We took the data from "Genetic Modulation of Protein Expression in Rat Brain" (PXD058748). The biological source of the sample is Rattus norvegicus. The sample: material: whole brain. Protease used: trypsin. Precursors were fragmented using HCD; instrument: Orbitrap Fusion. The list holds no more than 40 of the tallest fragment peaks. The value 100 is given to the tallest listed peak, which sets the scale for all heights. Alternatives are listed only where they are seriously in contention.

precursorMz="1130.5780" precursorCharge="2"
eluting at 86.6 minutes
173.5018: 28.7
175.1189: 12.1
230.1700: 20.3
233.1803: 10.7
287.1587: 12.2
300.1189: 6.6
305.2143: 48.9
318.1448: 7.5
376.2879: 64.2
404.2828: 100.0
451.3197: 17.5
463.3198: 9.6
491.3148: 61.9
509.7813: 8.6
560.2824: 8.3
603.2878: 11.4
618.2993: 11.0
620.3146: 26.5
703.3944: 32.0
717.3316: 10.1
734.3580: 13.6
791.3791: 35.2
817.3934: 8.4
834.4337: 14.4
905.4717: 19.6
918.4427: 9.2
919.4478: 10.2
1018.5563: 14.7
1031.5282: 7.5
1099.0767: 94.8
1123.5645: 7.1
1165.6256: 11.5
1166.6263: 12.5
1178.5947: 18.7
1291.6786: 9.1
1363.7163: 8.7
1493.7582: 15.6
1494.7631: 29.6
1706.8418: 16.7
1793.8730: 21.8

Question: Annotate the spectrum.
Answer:
175.1189  y_1 +R
620.3146  y_6
734.3580  y_7 +N
404.2828  b_1 +[TMTpro]-V
491.3148  b_2 +S
703.3944  b_4 +PD
834.4337  b_5 +M
905.4717  b_6 +A
1018.5563  b_7 +I
1165.6256  b_8 +F
603.2878  y_6-NH3
717.3316  y_7-NH3
817.3934  y_8-CH4SO
918.4427  y_9-CH4SO
1031.5282  y_10-CH4SO
1178.5947  y_11-CH4SO
1291.6786  y_12-CH4SO
1493.7582  y_14-CH4SO
376.2879  a_1
463.3198  a_2
300.1189  int. SPD
318.1448  int. PGY
305.2143  cleaved tag
919.4478  y_9-CH4SO M+1
1166.6263  b_8 M+1

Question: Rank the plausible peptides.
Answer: [TMTpro]-VSPDMAIFITM[Oxidation]NPGYAGR
Conf.: secure
Alternative assignments: none

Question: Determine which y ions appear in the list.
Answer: y1, y6 and y7.

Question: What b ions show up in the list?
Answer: b1, b2, b4, b5, b6, b7 and b8.